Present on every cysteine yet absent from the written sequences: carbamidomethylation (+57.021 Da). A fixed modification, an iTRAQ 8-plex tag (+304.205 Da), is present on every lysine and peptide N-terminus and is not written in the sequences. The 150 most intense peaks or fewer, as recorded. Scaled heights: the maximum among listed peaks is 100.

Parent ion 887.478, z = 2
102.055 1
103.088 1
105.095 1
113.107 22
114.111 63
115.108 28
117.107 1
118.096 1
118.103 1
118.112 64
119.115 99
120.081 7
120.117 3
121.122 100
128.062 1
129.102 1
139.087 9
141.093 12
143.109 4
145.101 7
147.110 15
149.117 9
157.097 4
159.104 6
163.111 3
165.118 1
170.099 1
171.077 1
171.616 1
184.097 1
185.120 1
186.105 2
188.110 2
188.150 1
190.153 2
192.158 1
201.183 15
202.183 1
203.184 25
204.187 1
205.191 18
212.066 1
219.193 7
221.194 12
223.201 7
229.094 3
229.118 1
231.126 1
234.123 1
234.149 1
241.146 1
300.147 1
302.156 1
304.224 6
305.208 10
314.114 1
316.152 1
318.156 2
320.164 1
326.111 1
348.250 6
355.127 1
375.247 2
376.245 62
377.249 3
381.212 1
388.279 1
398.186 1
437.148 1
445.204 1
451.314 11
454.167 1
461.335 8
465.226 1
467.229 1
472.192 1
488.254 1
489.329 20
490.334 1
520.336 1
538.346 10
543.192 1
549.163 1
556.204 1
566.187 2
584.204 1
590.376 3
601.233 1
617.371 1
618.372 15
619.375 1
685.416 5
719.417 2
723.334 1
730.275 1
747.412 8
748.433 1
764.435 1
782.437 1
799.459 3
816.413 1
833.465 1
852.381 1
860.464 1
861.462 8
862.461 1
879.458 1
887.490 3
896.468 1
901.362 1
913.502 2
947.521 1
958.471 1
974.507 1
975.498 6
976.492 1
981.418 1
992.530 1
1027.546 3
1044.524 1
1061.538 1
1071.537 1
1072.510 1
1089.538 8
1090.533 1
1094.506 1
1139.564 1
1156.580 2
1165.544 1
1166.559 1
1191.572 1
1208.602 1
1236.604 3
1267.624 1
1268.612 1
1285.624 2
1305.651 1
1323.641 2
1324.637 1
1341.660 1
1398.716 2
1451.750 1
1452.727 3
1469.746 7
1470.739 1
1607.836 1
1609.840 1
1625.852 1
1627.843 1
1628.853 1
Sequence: AIEENNNFSK
Assignment confidence: 80%
Runners-up: ALEENNNFSK [20%]
The sequence fits with Ile and with Leu.
Measured neutral mass: 1772.941 Da
Peaks accounted for for the first candidate:
102.06  imm E
113.11  tag reporter
114.11  tag reporter
115.11  tag reporter
117.11  tag reporter
118.10  tag reporter
118.11  tag reporter
119.12  tag reporter
120.12  tag reporter
121.12  tag reporter
229.09  internal NN
348.25  a1
376.25  b1
377.25  b1 iso1
451.31  y1
461.34  a2
489.33  b2
490.33  b2 iso1
520.34  y2-H2O
538.35  y2
590.38  a3
618.37  b3
619.38  b3 iso1
685.42  y3
719.42  a4
747.41  b4
782.44  y4-NH3
799.46  y4
833.47  a5
861.46  b5
862.46  b5 iso1
896.47  y5-NH3
913.50  y5
958.47  b6-NH3
975.50  b6
1027.55  y6
1071.54  b7-H2O
1072.51  b7-NH3
1089.54  b7
1090.53  b7 iso1
1139.56  y7-NH3
1156.58  y7
1236.60  b8
1267.62  y8-H2O
1268.61  y8-NH3
1285.62  y8
1323.64  b9
1324.64  b9 iso1
1398.72  y9

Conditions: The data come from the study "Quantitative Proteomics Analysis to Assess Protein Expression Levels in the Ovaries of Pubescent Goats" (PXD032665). Biological source: Capra hircus. Recorded for this sample: strain: Anhui white goat; material: ovary; itraq mix: prepubertal and pubertal ovaries. Digestion enzyme: trypsin. The measurements were made on Q Exactive HF.